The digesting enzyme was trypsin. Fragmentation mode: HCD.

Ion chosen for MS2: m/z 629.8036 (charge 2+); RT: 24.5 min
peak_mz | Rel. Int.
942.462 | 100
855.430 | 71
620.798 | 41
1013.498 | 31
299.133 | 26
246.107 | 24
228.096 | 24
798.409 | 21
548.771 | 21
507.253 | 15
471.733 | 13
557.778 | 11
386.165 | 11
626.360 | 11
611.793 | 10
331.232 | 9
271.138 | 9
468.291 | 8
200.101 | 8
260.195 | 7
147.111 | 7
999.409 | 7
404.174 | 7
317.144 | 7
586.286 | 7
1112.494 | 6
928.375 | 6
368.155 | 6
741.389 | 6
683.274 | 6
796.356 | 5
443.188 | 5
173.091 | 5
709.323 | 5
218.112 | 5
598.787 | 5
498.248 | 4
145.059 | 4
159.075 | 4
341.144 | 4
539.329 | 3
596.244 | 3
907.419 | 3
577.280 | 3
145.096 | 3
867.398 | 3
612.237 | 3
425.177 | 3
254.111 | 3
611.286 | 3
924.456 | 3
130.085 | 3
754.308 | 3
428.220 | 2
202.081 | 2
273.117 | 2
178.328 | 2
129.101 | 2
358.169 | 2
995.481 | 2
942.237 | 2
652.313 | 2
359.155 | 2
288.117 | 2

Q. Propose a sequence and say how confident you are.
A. SGTASGGDSAHALK (almost certain, 99%)

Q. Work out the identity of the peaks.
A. y1-18 at 129.101; y1-17 at 130.085; b2 at 145.059; internal TA-28 at 145.096; y1 at 147.111; internal GT at 159.075; internal TA at 173.091; internal SGG at 202.081; a3 at 218.112; b3-18 at 228.096; b3 at 246.107; y2 at 260.195; internal ASGG at 273.117; b4-18 at 299.133; b4 at 317.144; y3 at 331.232; b5-18 at 386.165; b5 at 404.174; y9^2 at 428.220; b6-18 at 443.188; y4 at 468.291; y10^2 at 471.733; y11-18^2 at 498.248; y11^2 at 507.253; y5 at 539.329; y12-18^2 at 548.771; y12^2 at 557.778; y13-18^2 at 577.280; y13^2 at 586.286; prec-18^2 at 620.798; y6 at 626.360; y7 at 741.389; y8 at 798.409; y9 at 855.430; y10-18 at 924.456; b11 at 928.375; y10 at 942.462; y11-18 at 995.481; b12 at 999.409; y11 at 1013.498; b13 at 1112.494